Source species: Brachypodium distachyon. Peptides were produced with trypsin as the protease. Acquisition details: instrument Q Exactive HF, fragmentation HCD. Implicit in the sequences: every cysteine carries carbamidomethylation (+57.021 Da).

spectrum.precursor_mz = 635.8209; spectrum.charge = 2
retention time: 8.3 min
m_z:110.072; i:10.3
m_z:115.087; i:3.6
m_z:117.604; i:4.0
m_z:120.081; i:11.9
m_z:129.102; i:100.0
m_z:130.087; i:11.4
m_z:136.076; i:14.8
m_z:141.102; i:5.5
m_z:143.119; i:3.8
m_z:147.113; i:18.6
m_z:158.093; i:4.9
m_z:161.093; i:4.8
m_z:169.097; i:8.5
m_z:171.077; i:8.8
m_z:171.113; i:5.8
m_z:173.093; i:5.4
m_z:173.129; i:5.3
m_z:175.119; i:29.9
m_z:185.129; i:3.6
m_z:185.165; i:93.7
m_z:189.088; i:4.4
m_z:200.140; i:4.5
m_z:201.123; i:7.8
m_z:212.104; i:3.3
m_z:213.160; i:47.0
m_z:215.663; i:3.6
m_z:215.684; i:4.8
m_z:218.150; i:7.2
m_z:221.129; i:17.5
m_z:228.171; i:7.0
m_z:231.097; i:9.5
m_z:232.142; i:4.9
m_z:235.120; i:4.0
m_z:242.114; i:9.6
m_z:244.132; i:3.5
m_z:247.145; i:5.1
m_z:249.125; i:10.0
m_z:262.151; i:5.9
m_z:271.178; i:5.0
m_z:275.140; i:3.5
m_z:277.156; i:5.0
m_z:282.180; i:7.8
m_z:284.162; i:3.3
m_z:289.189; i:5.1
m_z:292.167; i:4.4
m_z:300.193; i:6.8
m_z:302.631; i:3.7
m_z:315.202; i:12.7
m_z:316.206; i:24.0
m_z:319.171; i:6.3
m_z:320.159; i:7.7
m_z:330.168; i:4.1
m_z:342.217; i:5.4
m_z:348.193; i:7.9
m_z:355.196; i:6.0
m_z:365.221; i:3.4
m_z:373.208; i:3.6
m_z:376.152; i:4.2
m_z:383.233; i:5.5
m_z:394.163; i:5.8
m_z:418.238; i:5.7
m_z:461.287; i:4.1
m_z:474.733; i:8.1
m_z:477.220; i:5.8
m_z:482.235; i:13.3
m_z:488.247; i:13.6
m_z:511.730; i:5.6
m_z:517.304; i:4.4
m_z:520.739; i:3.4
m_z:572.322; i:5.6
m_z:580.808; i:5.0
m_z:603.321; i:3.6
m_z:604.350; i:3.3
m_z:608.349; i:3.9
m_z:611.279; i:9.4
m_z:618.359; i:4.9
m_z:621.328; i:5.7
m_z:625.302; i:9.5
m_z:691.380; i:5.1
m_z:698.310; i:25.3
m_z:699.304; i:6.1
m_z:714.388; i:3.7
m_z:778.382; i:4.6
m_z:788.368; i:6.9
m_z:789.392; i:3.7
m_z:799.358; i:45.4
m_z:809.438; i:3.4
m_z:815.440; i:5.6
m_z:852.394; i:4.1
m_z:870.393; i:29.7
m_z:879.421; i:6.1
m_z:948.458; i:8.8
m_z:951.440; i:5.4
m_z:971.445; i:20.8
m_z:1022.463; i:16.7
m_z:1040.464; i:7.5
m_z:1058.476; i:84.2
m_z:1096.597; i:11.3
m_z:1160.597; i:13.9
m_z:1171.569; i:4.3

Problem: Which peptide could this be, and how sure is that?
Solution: VLSTATSEYSGR
Match probability: 0.99

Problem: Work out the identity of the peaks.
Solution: imm. Y 136.08, y1-NH3 158.09, internal ST-CO 161.09, internal ST-H2O 171.08, internal TA 173.09, internal LS-CO 173.13, y1 175.12, a2 185.17, internal ST 189.09, internal LS 201.12, b2 213.16, y2 232.14, b3-H2O 282.18, b3 300.19, y3 319.17, internal LSTA 373.21, b4-H2O 383.23, y9-H2O++ 477.22, y4 482.24, y10-H2O++ 520.74, y5 611.28, y6 698.31, b8 789.39, y7 799.36, y8-H2O 852.39, y8 870.39, y9 971.45, y10-H2O 1040.46, y10 1058.48, y11 1171.57